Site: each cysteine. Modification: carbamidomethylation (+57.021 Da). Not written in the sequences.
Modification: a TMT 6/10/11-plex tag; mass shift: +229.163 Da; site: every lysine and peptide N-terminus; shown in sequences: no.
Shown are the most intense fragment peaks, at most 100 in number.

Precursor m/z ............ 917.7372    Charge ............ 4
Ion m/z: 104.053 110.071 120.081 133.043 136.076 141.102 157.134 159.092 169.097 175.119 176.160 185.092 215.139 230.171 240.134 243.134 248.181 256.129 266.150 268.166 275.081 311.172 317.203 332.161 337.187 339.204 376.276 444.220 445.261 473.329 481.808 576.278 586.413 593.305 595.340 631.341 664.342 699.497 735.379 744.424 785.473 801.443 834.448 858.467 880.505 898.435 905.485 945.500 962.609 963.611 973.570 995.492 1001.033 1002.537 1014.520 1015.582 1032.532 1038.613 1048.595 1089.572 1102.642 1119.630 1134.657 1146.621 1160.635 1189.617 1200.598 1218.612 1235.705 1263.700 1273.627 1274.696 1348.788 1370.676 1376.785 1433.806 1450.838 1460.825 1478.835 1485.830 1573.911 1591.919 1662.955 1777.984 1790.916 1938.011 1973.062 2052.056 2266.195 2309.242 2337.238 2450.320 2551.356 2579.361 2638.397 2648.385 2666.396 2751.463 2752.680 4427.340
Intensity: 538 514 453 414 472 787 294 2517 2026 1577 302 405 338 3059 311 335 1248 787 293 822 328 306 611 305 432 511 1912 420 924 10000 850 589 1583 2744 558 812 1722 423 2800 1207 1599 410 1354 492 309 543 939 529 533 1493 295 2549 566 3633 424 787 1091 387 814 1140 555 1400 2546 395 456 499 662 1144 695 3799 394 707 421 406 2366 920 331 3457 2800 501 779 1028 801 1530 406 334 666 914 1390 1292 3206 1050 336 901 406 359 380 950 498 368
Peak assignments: 175.12 y1+ +R, 593.31 y5+, 664.34 y6+ +A, 735.38 y7+ +A, 834.45 y8+ +V, 905.49 y9+ +A, 1002.54 y10+ +P, 1089.57 y11+ +S, 317.20 b1+ +S, 445.26 b2+ +Q, 631.34 b3+ +W, 744.42 b4+ +L, 801.44 b5+ +G, 858.47 b6+ +G, 945.50 b7+ +S, 1032.53 b8+ +S, 1218.61 b9+ +W, 1790.92 b14+, 1001.03 b16++ +PL, 2266.20 b19+ +PPA, 2337.24 b20+ +A, 2450.32 b21+ +I, 2579.36 b22+ +E, 2666.40 b23+ +S, 576.28 y5-NH3+, 1014.52 b8-H2O+, 1200.60 b9-H2O+, 2648.39 b23-H2O+, 2309.24 a20+, 2551.36 a22+, 2638.40 a23+, 240.13 internal PAA, 256.13 internal SPA, 266.15 internal PPA, 268.17 internal PAV, 311.17 internal AAPA, 332.16 internal PAY, 337.19 internal PPAA, 339.20 internal PAVA, 136.08 imm Y, 159.09 imm W, 230.17 tag ion
Leading candidate: SQWLGGSSWPGYVRPLPPAAIESPAVAAPAYSR (firm)
Molecular formula: C167[13C]4H256N43[15N]O46 | Calculated monoisotopic mass: 3666.9150 Da | Error: +1.3 ppm | Intensity explained: 41% | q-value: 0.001 | Source protein: Heat shock protein beta-1 (HSPB1, P04792) | Cleavage: one end was not made by the enzyme | Order not shown by the fragments: P10-R14, P15-L16, P17-A19, P29-S32

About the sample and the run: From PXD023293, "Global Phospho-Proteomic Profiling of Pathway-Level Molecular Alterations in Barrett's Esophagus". The sample derives from Homo sapiens. Sample details: material: esophageal biopsy; multiplexed: Barrett's esophagus, paired adjacent normal and non-Barrett's control biopsies. Digestion: trypsin. MS used: Q Exactive HF-X. Where isotope peaks gave a fragment's charge, it was converted to its singly charged m/z.